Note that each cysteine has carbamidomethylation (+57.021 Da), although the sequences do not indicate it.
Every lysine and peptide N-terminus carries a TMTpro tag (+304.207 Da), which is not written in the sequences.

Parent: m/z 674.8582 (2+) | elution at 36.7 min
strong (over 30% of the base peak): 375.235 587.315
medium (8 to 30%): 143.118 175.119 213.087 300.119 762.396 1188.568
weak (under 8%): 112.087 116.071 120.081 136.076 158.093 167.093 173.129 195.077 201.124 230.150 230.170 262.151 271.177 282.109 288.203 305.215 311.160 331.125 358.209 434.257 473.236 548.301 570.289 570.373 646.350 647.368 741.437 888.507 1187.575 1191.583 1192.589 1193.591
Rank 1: ENVDPDSLR [very high, 99%]
Error: +4.7 ppm
Share of listed intensity explained: 73%
Backbone bonds with an ion: 7 of 8
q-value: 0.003
Neutral mass: 1347.702 Da
Fragment matches: 587.315 (y5+), 375.235 (y3+), 175.119 (y1+), 762.396 (b4+), 213.087 (int(DP)), 300.119 (int(PDS)), 570.289 (y5-NH3+), 158.093 (y1-NH3+), 548.301 (b2+), 434.257 (b1+), 173.129 (int(SL-CO)), 647.368 (b3+), 112.087 (R-NH3 immonium), 201.124 (int(SL)), 288.203 (y2+), 282.109 (int(PDS-H2O)), 271.177 (y2-NH3+), 473.236 (y4-NH3+), 305.215 (intact tag), 358.209 (y3-NH3+)

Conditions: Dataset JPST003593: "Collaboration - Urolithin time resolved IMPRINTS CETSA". Taxon: Homo sapiens. The enzyme used for digestion was trypsin. Precursors were fragmented using HCD; instrument: Q Exactive.